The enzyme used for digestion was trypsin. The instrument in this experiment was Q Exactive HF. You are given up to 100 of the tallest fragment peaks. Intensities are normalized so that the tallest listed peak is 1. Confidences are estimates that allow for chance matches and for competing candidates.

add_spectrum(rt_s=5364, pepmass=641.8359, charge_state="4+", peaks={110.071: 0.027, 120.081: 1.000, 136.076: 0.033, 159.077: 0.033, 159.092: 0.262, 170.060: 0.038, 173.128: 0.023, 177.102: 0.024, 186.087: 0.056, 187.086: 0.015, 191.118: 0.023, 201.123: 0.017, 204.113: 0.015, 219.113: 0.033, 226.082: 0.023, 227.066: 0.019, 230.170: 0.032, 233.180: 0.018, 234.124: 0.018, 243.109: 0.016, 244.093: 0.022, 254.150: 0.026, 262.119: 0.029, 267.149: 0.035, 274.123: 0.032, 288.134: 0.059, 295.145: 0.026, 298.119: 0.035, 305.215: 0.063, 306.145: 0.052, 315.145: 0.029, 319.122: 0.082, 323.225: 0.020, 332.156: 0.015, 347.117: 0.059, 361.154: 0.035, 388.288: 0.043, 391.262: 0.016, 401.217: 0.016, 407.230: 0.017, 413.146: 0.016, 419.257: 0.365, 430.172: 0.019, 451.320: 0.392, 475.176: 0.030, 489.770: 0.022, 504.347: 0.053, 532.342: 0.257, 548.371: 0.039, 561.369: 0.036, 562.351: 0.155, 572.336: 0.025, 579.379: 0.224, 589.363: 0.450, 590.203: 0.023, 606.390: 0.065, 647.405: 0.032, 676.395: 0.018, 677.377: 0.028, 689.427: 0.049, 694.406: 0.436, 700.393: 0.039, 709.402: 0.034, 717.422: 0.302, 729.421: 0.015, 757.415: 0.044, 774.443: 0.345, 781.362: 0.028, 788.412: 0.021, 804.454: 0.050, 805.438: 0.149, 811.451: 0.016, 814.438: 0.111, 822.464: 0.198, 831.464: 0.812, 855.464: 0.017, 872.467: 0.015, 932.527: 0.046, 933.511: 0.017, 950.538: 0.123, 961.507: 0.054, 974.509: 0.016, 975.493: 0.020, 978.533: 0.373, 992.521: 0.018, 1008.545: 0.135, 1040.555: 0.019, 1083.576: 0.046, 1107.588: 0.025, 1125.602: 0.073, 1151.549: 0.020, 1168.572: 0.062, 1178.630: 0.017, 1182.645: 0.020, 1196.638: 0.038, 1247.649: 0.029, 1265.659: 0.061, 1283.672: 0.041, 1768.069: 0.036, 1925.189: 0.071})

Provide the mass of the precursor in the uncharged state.
The expression (m/z − 1.00728) × 4 evaluates to 2563.314 Da.

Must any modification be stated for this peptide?
Yes, namely a TMTpro tag on the N-terminus, carbamidomethylation on C12 and a TMTpro tag on K17.

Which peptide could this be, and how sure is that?
1) [+304.2071]-NLGQGGFFASLC[+57.0215]WQDQK[+304.2071] (almost certain, 99%)

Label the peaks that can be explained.
451.320 (y1), 579.379 (y2), 694.406 (y3), 822.464 (y4), 1008.545 (y5), 1168.572 (y6), 419.257 (b1), 532.342 (b2), 589.363 (b3), 717.422 (b4), 774.443 (b5), 831.464 (b6), 978.533 (b7), 1125.602 (b8), 1196.638 (b9), 1283.672 (b10), 562.351 (y2-NH3), 676.395 (y3-H2O), 677.377 (y3-NH3), 804.454 (y4-H2O), 805.438 (y4-NH3), 1151.549 (y6-NH3), 572.336 (b3-NH3), 700.393 (b4-NH3), 757.415 (b5-NH3), 814.438 (b6-NH3), 961.507 (b7-NH3), 1107.588 (b8-H2O), 1178.630 (b9-H2O), 1265.659 (b10-H2O), 391.262 (a1), 504.347 (a2), 561.369 (a3), 689.427 (a4), 950.538 (a7), 159.077 (internal AS), 173.128 (internal SL-CO), 186.087 (internal GQ), 191.118 (internal FA-CO), 201.123 (internal SL), 219.113 (internal FA), 243.109 (internal GQG), 244.093 (internal QD), 262.119 (internal GGF), 267.149 (internal FF-CO), 274.123 (internal LC[+57.0215]), 288.134 (internal FAS-H2O), 295.145 (internal FF), 306.145 (internal FAS), 315.145 (internal WQ), 319.122 (internal C[+57.0215]W-CO), 347.117 (internal C[+57.0215]W), 361.154 (internal SLC[+57.0215]), 430.172 (internal WQD), 475.176 (internal C[+57.0215]WQ), 590.203 (internal C[+57.0215]WQD), 120.081 (imm. F), 159.092 (imm. W), 305.215 (intact tag)

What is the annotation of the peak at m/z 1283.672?
What appears at m/z 1283.672 is b10, namely the first 10 residues (NLGQGGFFAS), charge 1+.

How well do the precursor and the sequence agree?
The calculated m/z equals 641.8357; accordingly, the error equals +0.2 ppm.